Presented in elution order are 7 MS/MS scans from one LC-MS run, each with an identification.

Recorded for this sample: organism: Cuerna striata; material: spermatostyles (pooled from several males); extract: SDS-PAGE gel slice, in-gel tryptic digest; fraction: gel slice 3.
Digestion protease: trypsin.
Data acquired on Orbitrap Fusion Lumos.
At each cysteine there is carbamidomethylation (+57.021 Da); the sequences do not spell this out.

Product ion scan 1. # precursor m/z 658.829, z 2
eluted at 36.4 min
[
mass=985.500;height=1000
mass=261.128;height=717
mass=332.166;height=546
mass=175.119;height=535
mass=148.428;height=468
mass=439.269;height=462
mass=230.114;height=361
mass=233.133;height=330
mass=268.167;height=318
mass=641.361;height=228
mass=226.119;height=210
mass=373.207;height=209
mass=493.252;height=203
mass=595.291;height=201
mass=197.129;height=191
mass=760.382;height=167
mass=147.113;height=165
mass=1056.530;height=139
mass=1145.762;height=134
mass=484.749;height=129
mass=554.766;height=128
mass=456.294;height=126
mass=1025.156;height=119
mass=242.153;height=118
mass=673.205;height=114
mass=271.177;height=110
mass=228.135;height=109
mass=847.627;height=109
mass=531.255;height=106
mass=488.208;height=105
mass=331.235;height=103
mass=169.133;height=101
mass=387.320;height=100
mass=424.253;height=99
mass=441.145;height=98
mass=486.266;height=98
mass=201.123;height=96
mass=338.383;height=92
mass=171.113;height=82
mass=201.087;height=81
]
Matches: {"M(+15.99)LAPQSAQTPEK": "90%"}
Modifications: oxidation on M1 | Calculated monoisotopic mass: 1315.6442 Da
Peaks accounted for: 147.113 -> y1, 197.129 -> b2-64, 233.133 -> a2, 261.128 -> b2, 268.167 -> b3-64, 332.166 -> b3, 373.207 -> y3, 493.252 -> y9^2, 760.382 -> y7, 985.500 -> y9, 1056.530 -> y10

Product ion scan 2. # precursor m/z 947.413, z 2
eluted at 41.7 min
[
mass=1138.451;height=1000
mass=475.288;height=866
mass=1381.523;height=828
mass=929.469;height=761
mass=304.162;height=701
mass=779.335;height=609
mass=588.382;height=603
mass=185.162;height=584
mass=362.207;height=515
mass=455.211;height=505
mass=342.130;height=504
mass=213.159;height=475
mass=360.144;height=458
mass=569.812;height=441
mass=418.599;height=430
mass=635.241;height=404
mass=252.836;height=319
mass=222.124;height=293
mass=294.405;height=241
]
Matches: {"LVNADKDEDDMTQDER": "90%"}
Modifications: none | Calculated monoisotopic mass: 1892.8058 Da
Peaks accounted for: 185.162 -> a2, 213.159 -> b2, 304.162 -> y2, 779.335 -> y6, 1138.451 -> y9

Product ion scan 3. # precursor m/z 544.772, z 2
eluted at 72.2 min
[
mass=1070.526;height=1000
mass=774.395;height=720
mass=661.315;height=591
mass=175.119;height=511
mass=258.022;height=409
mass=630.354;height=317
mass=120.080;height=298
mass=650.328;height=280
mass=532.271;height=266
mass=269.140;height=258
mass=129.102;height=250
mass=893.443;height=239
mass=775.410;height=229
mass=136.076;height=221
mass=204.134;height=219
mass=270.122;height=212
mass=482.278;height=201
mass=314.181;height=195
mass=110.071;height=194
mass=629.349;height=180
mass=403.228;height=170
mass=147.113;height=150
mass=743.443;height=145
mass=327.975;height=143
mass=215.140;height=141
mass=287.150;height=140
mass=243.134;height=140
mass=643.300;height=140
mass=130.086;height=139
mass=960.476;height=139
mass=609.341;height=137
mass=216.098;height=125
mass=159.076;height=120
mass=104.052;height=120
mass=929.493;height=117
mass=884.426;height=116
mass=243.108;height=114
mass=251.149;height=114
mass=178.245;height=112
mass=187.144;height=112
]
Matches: {"QWLEEIDR": "99%"}
Modifications: none | Calculated monoisotopic mass: 1087.5298 Da
Peaks accounted for: 175.119 -> y1, 287.150 -> a2, 403.228 -> y3, 532.271 -> y4, 643.300 -> y5-18, 661.315 -> y5, 774.395 -> y6, 960.476 -> y7

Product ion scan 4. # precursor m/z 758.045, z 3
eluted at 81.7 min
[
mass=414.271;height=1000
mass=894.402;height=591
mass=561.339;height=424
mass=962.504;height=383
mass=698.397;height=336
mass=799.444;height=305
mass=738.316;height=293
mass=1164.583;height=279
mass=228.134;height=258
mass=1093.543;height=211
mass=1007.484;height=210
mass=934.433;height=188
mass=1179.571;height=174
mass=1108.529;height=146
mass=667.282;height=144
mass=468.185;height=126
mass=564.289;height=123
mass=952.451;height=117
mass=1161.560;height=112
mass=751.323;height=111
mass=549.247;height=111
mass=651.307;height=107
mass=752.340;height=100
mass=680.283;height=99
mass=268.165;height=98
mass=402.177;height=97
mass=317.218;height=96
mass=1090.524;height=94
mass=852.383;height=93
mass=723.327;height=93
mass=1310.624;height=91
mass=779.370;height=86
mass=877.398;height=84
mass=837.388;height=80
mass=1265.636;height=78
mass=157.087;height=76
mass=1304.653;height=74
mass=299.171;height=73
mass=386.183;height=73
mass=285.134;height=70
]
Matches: {"GVAAQHSQDLTAMYTHFPGLK": "99%"}
Modifications: none | Calculated monoisotopic mass: 2271.1106 Da
Peaks accounted for: 228.134 -> b3, 268.165 -> int(PGL), 285.134 -> int(HF), 299.171 -> b4, 317.218 -> y3, 386.183 -> int(THF), 402.177 -> int(YTH), 414.271 -> y4, 468.185 -> int(HSQD), 549.247 -> int(YTHF), 561.339 -> y5, 564.289 -> b6, 698.397 -> y6, 779.370 -> b8, 799.444 -> y7, 894.402 -> b9, 962.504 -> y8, 1007.484 -> b10, 1090.524 -> b11-18, 1093.543 -> y9, 1108.529 -> b11, 1161.560 -> b12-18, 1164.583 -> y10, 1179.571 -> b12, 1265.636 -> y11, 1310.624 -> b13

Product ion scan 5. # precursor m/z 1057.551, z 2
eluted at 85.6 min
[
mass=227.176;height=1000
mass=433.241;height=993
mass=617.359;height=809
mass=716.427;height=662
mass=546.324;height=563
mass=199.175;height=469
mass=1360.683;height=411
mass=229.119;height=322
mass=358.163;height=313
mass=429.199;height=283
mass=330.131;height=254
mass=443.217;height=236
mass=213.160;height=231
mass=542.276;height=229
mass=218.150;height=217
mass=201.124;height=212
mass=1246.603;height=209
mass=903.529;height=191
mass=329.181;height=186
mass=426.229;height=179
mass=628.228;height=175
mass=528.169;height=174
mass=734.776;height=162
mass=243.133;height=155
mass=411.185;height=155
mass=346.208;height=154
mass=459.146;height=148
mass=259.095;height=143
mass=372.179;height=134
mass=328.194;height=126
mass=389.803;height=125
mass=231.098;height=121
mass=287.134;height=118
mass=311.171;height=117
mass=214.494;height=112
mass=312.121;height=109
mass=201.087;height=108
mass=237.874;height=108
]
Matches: {"LLVEEAVNDDNSVVALSQAK": "90%"}
Modifications: none | Calculated monoisotopic mass: 2113.0903 Da
Peaks accounted for: 201.087 -> int(EA), 201.124 -> y2-17, 213.160 -> int(LV), 218.150 -> y2, 227.176 -> b2, 229.119 -> int(VE), 231.098 -> int(EE-28), 259.095 -> int(EE), 287.134 -> int(SQA), 312.121 -> int(EEA-18), 329.181 -> y3-17, 330.131 -> int(EEA), 346.208 -> y3, 358.163 -> int(VEE), 429.199 -> int(VEEA), 433.241 -> y4, 459.146 -> int(NDDN), 546.324 -> y5, 617.359 -> y6, 716.427 -> y7, 1360.683 -> y13

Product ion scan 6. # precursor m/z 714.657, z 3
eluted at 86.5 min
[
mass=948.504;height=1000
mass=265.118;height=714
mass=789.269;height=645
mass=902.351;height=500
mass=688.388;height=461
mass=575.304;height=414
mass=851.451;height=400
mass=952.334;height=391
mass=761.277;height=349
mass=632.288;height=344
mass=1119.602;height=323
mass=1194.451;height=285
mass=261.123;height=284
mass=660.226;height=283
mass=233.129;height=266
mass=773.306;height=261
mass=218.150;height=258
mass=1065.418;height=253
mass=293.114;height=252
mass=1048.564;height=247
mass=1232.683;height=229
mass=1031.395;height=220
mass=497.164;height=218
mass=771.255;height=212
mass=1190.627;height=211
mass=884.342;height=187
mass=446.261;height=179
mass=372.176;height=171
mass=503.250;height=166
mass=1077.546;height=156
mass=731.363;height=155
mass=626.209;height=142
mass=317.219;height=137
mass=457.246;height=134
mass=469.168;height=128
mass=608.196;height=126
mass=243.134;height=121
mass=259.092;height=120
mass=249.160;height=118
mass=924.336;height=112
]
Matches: {"YEEDDHYLEPYIEEVAK": "99%"}
Modifications: none | Calculated monoisotopic mass: 2140.9477 Da
Peaks accounted for: 218.150 -> y2, 233.129 -> int(PY-28), 243.134 -> int(LE), 259.092 -> int(EE), 261.123 -> int(PY), 265.118 -> a2, 293.114 -> b2, 317.219 -> y3, 372.176 -> int(IEE), 446.261 -> y4, 497.164 -> int(EDDH), 503.250 -> int(YLEP), 575.304 -> y5, 688.388 -> y6, 731.363 -> int(PYIEEV), 761.277 -> a6, 771.255 -> b6-18, 789.269 -> b6, 851.451 -> y7, 924.336 -> a7, 948.504 -> y8, 952.334 -> b7, 1065.418 -> b8, 1077.546 -> y9, 1190.627 -> y10, 1194.451 -> b9

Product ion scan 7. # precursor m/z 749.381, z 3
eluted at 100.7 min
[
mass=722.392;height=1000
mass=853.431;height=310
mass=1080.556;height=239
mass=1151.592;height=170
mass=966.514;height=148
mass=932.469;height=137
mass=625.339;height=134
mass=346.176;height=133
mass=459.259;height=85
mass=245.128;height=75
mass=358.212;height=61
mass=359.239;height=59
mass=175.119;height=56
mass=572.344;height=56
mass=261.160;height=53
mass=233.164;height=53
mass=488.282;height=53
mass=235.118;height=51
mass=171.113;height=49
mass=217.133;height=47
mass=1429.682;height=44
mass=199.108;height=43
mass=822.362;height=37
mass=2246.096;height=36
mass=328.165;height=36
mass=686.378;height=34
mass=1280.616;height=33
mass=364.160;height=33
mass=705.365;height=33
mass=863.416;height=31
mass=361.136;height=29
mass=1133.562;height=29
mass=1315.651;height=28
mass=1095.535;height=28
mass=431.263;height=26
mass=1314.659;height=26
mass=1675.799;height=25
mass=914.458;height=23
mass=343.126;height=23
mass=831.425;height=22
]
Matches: {"TPFLLSGTDYANLMPHELAR": "99%"}
Modifications: none | Calculated monoisotopic mass: 2245.1201 Da
Peaks accounted for: 171.113 -> a2, 175.119 -> y1, 199.108 -> b2, 217.133 -> int(PF-28), 233.164 -> int(FL-28), 235.118 -> int(PH), 245.128 -> int(PF), 261.160 -> int(FL), 328.165 -> b3-18, 346.176 -> b3, 358.212 -> int(PFL), 359.239 -> y3, 361.136 -> int(SGTD), 364.160 -> int(PHE), 431.263 -> a4, 459.259 -> b4, 488.282 -> y4, 572.344 -> b5, 625.339 -> y5, 705.365 -> y6-17, 722.392 -> y6, 853.431 -> y7, 914.458 -> b9-18, 932.469 -> b9, 966.514 -> y8, 1080.556 -> y9, 1095.535 -> b10, 1151.592 -> y10, 1280.616 -> b12, 1314.659 -> y11, 1429.682 -> y12